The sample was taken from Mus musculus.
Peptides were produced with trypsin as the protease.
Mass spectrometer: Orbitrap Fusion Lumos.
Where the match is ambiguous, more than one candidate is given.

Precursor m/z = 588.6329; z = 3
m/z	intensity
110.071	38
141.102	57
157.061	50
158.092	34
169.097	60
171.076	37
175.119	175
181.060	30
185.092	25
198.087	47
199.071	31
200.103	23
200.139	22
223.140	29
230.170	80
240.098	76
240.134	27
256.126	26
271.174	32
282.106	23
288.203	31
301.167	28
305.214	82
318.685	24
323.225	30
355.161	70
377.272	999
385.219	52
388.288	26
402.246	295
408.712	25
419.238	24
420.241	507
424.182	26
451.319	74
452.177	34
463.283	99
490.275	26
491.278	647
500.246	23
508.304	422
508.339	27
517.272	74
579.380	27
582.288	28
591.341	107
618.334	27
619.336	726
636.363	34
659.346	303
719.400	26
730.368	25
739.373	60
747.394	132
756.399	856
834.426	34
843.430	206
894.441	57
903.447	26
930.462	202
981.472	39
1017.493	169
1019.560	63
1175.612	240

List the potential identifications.
[+304.2071]-DAQQSSSPAADNLR, high

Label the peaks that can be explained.
756.40: y7
619.34: b3
491.28: b2
420.24: b1
659.35: y6
402.25: y3
843.43: y8
930.46: y9
175.12: y1
1017.49: y10
747.39: b4
591.34: a3
463.28: a2
305.21: intact tag
517.27: y4
355.16: PAAD internal
739.37: y7-NH3
169.10: PA internal
141.10: PA-CO internal
385.22: y3-NH3
834.43: b5
158.09: y1-NH3
271.17: y2-NH3
288.20: y2
582.29: PAADNL internal
240.13: PAA internal
903.45: b6-H2O
719.40: a4
185.09: SP internal
730.37: b4-NH3
200.10: AQ internal
500.25: y4-NH3

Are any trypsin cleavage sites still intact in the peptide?
No, none.

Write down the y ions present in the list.
y1, y2, y3, y4, y6, y7, y8, y9 and y10.

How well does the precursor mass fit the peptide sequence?
That is an error of -0.1 ppm, since the calculated m/z is 588.6330.